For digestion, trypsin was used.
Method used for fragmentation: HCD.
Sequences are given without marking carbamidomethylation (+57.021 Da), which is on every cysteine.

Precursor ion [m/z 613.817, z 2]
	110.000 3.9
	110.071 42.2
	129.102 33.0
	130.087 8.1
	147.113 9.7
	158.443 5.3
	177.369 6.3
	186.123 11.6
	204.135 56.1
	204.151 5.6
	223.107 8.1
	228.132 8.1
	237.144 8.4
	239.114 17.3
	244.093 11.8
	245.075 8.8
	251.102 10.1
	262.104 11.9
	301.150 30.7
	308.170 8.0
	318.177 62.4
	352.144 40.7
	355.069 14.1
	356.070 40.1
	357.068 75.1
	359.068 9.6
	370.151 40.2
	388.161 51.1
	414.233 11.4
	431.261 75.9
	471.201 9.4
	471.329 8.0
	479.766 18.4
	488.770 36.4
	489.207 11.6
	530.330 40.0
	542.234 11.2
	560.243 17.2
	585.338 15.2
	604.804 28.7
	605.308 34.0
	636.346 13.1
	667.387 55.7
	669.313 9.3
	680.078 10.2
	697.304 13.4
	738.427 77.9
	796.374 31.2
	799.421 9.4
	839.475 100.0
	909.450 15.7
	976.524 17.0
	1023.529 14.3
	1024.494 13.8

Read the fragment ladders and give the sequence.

At charge 2+, a precursor m/z of 613.817 gives a neutral mass of 1225.619 Da.

y series (read from the C-terminus; start 19.018, water plus a proton):
y1 147.113: +128.095 = K
y2 204.135: +57.022 = G
y3 318.177: +114.042 = N
y4 431.261: +113.084 = L/I
y5 530.330: +99.069 = V
y6 667.387: +137.057 = H
y7 738.427: +71.040 = A
y8 839.475: +101.048 = T
y9 976.524: +137.049 = H
The last y ion falls 250.10 short of MH+, which corresponds to a gap consistent with S + Y

The b series is read from the N-terminus and starts from a proton (1.007):
b2 251.102: +250.095 = a gap consistent with S + Y
b3 388.161: +137.059 = H
b4 489.207: +101.046 = T
b5 560.243: +71.036 = A
b6 697.304: +137.061 = H
b7 796.374: +99.070 = V
b8 909.450: +113.076 = L/I
Difference between MH+ less water and the last b ion: 299.17 = a gap consistent with L/I + W

These singly charged ions give only part of the sequence: <250.095>HTAHVLNGK. Each L may be isoleucine.

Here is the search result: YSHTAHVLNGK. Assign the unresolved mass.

Gap 250.095 -> YS (250.095)
Its calculated mass is 1225.620 Da, and the precursor gives 1225.619.

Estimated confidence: very high, 99%
Identified fragments:
Imm-H 110.071
y1-H2O 129.102
y1-NH3 130.087
y1 147.113
y2-H2O 186.123
y2 204.135
a2 223.107
LN internal 228.132
HT internal 239.114
b2 251.102
y3-NH3 301.150
AHV internal 308.170
y3 318.177
b3-H2O 370.151
b3 388.161
y4-NH3 414.233
y4 431.261
b4-H2O 471.201
y9-H2O++ 479.766
y9++ 488.770
b4 489.207
y5 530.330
b5-H2O 542.234
b5 560.243
prec-H2O++ 604.804
prec-NH3++ 605.308
y6 667.387
a6 669.313
b6 697.304
y7 738.427
b7 796.374
y8 839.475
b8 909.450
y9 976.524